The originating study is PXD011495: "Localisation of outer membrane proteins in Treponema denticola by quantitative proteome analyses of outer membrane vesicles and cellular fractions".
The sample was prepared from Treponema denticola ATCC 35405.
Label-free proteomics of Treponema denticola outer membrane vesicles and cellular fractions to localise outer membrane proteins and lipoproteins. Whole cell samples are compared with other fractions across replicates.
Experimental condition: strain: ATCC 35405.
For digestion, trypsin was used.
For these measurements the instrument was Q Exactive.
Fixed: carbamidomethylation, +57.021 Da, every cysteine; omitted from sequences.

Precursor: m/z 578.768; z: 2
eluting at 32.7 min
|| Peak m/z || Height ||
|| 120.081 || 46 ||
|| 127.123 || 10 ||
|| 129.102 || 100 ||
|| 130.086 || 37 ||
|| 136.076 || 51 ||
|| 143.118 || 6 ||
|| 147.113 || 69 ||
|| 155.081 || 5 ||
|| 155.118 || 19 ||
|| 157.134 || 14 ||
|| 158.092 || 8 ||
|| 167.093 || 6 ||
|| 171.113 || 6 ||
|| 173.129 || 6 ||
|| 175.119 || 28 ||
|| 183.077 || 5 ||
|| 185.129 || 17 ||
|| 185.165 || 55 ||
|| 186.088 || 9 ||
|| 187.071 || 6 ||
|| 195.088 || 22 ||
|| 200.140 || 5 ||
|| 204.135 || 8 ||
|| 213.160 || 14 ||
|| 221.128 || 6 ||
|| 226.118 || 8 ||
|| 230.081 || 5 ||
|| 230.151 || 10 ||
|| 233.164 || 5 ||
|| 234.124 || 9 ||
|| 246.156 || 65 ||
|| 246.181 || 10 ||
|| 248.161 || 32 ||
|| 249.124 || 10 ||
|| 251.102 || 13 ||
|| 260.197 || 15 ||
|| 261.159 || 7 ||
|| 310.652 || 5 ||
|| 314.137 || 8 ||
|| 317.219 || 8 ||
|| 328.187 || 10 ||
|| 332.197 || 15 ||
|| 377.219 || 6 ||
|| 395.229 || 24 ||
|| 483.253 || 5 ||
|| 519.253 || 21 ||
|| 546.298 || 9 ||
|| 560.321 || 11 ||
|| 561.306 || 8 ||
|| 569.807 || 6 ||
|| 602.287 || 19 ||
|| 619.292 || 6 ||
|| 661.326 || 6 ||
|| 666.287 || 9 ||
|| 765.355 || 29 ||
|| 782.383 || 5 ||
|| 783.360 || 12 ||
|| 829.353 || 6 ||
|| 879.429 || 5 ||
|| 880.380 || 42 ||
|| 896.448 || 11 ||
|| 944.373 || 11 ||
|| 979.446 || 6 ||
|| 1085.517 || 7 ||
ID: LVDYM[Oxidation]GTDAR
Reliability: 99%
Other contenders: nothing close
Formula: C48H77N13O18S; Bond coverage: 6 of 9; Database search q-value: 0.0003; Protein match: Flavin-dependent thymidylate synthase (thyX, Q73QY2); Species: Treponema denticola; Order not fixed by the main ion series: L1-V2, G6-D8
Interpreted peaks: 136.076 (Y immonium) | 158.092 (y1-NH3) | 175.119 (y1) | 185.165 (a2) | 213.160 (b2) | 246.156 (y2) | 328.187 (b3) | 519.253 (y5) | 602.287 (y6-CH4SO) | 666.287 (y6) | 765.355 (y7-CH4SO) | 829.353 (y7) | 880.380 (y8-CH4SO) | 944.373 (y8) | 979.446 (y9-CH4SO)